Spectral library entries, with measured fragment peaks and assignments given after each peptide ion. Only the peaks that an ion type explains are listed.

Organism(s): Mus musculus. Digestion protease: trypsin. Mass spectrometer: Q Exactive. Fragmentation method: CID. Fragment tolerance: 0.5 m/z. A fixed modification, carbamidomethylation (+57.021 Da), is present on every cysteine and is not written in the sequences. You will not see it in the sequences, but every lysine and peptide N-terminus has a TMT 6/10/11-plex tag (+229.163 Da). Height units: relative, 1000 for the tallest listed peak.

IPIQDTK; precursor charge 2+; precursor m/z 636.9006
| 315.25 | 197 | "a1"
| 343.24 | 343 | "b1"
| 376.27 | 52 | "y1"
| 377.26 | 15 | "y1+i"
| 465.87 | 47 | "y6^2"
| 477.33 | 322 | "y2"
| 478.33 | 44 | "y2+i"
| 553.29 | 23 | "b3"
| 592.39 | 80 | "y3"
| 593.40 | 31 | "y3+i"
| 703.48 | 22 | "y4-17"
| 720.49 | 86 | "y4"
| 721.48 | 28 | "y4+i"
| 768.52 | 25 | "a5"
| 796.54 | 216 | "b5"
| 797.47 | 74 | "b5+i"
| 930.57 | 1000 | "y6"
| 931.57 | 372 | "y6+i"
Confidence in the match: 0.99

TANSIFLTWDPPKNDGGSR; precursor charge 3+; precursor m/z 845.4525
| 376.23 | 95 | "y4"
| 377.22 | 12 | "y4+i"
| 530.34 | 38 | "y8^2"
| 570.07 | 129 | "y9-18^2"
| 578.97 | 1000 | "y9^2"
| 716.55 | 33 | "b5"
| 717.47 | 11 | "b5+i"
| 863.56 | 31 | "b6"
| 976.69 | 34 | "b7"
| 1156.79 | 53 | "y9"
| 1157.74 | 32 | "y9+i"
| 1378.74 | 354 | "b10"
| 1379.74 | 226 | "b10+i"
Confidence in the match: 0.99

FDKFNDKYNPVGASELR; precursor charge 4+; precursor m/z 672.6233
| 288.21 | 210 | "y2"
| 492.27 | 138 | "b2"
| 582.81 | 110 | "b8^3"
| 613.51 | 534 | "b6^2"
| 620.99 | 807 | "b9^3"
| 632.40 | 184 | "y6"
| 633.44 | 98 | "y6+i"
| 686.37 | 185 | "b11^3"
| 705.41 | 202 | "b12^3"
| 713.39 | 83 | "y7-18"
| 728.89 | 194 | "b13^3"
| 731.87 | 239 | "y11^2"
| 732.76 | 426 | "y15^3"
| 757.99 | 136 | "b14^3"
| 771.45 | 84 | "y16^3"
| 789.53 | 55 | "y12^2"
| 792.14 | 127 | "b7^2"
| 801.12 | 1000 | "b15^3"
| 828.55 | 313 | "y8"
| 829.52 | 152 | "y8+i"
| 930.78 | 191 | "b9^2"
Confidence in the match: 0.99